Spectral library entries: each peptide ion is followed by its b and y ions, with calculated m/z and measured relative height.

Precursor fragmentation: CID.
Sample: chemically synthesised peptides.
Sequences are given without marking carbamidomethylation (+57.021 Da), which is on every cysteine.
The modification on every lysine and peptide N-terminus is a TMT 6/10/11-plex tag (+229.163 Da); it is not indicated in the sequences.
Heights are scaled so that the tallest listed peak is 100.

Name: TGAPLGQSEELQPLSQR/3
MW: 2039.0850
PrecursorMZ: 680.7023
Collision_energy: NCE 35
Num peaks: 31
300.68 1 y(5)^2
303.18 3 y(2)
331.22 1 b(1)
364.71 2 y(6)^2
390.21 11 y(3)
421.25 1 y(7)^2
459.28 23 b(3)
485.77 2 y(8)^2
503.29 4 y(4)
550.29 2 y(9)^2
556.33 2 b(4)
593.81 5 y(10)^2
600.35 100 y(5)
657.84 11 y(11)^2
669.41 12 b(5)
726.43 5 b(6)
728.40 21 y(6)
742.89 2 y(13)^2
791.42 2 y(14)^2
826.93 6 y(15)^2
841.49 7 y(7)
854.49 26 b(7)
855.44 12 y(16)^2
941.53 19 b(8)
970.53 4 y(8)
1070.57 4 b(9)
1099.57 2 y(9)
1186.61 1 y(10)
1199.61 7 b(10)
1312.69 2 b(11)
1440.75 4 b(12)

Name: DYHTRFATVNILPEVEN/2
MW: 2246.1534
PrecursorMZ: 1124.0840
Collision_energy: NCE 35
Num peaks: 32
345.20 8 b(1)
508.26 3 b(2)
587.27 30 y(5)
611.31 2 b(8)^2
645.32 4 b(3)
660.85 3 b(9)^2
700.35 10 y(6)
717.87 29 b(10)^2
746.37 2 b(4)
751.40 1 y(13)^2
774.41 58 b(11)^2
813.44 2 y(7)
830.95 100 b(12)^2
879.48 5 b(13)^2
902.47 4 b(5)
927.48 4 y(8)
944.00 52 b(14)^2
951.99 1 y(16)^2
993.54 33 b(15)^2
1026.55 1 y(9)
1049.54 10 b(6)
1058.06 59 b(16)^2
1221.62 3 b(8)
1320.69 26 b(9)
1434.73 8 b(10)
1501.80 2 y(13)
1547.82 20 b(11)
1602.85 2 y(14)
1660.90 64 b(12)
1739.91 1 y(15)
1887.00 8 b(14)
1902.97 3 y(16)

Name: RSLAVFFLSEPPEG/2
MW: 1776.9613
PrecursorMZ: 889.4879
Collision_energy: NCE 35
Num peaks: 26
302.13 15 y(3)
386.27 4 b(1)
399.19 87 y(4)
473.30 2 b(2)
525.82 5 b(7)^2
528.23 2 y(5)
582.36 14 b(8)^2
586.39 3 b(3)
615.26 2 y(6)
625.88 12 b(9)^2
657.42 10 b(4)
690.40 54 b(10)^2
728.35 11 y(7)
738.92 42 b(11)^2
756.49 53 b(5)
787.45 6 b(12)^2
851.97 46 b(13)^2
875.41 8 y(8)
903.56 9 b(6)
1022.48 4 y(9)
1050.63 14 b(7)
1163.71 17 b(8)
1250.75 12 b(9)
1305.67 1 y(12)
1379.79 100 b(10)
1476.84 1 b(11)

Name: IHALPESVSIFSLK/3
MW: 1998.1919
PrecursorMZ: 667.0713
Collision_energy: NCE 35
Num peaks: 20
343.25 1 b(1)
376.28 100 y(1)
445.77 4 b(6)^2
480.31 5 b(2)
489.36 43 y(2)
538.82 10 b(8)^2
551.35 8 b(3)
555.34 3 y(8)^2
576.39 48 y(3)
582.33 27 b(9)^2
638.88 42 b(10)^2
712.41 40 b(11)^2
723.46 68 y(4)
724.93 30 y(11)^2
755.93 65 b(12)^2
812.47 47 b(13)^2
836.54 10 y(5)
923.58 19 y(6)
1076.63 1 b(8)
1163.66 1 b(9)

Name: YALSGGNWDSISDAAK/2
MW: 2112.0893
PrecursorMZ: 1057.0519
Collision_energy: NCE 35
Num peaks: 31
376.28 33 y(1)
393.23 24 b(1)
447.31 8 y(2)
464.27 33 b(2)
518.35 87 y(3)
577.35 29 b(3)
633.38 10 y(4)
664.39 22 b(4)
720.41 29 y(5)
721.41 14 b(5)
778.43 12 b(6)
825.42 1 y(14)^2
833.49 9 y(6)
892.47 27 b(7)
920.53 100 y(7)
1035.55 20 y(8)
1078.55 12 b(8)
1193.58 86 b(9)
1221.63 21 y(9)
1280.61 14 b(10)
1335.67 9 y(10)
1392.70 9 y(11)
1393.69 20 b(11)
1449.72 21 y(12)
1480.73 7 b(12)
1536.75 28 y(13)
1595.75 53 b(13)
1649.83 13 y(14)
1666.79 6 b(14)
1720.87 14 y(15)
1737.83 14 b(15)

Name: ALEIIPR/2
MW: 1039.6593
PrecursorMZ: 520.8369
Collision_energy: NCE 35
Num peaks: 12
175.12 13 y(1)
272.17 23 y(2)
301.21 25 b(1)
385.26 6 y(3)
414.29 25 b(2)
498.34 90 y(4)
543.33 100 b(3)
627.38 17 y(5)
656.42 81 b(4)
740.47 30 y(6)
769.50 87 b(5)
866.55 8 b(6)

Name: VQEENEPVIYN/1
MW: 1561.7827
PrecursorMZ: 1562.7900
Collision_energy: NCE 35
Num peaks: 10
457.30 4 b(2)
586.34 10 b(3)
605.33 1 y(5)
715.38 22 b(4)
829.43 30 b(5)
958.47 100 b(6)
1055.52 9 b(7)
1154.59 34 b(8)
1267.67 39 b(9)
1430.74 12 b(10)

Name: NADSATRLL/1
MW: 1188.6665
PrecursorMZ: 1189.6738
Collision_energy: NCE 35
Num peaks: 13
344.21 1 b(1)
415.25 2 b(2)
502.33 1 y(4)
530.28 11 b(3)
573.37 2 y(5)
617.31 3 b(4)
660.40 100 y(6)
688.35 5 b(5)
775.43 4 y(7)
789.39 5 b(6)
846.47 3 y(8)
945.50 24 b(7)
1058.58 13 b(8)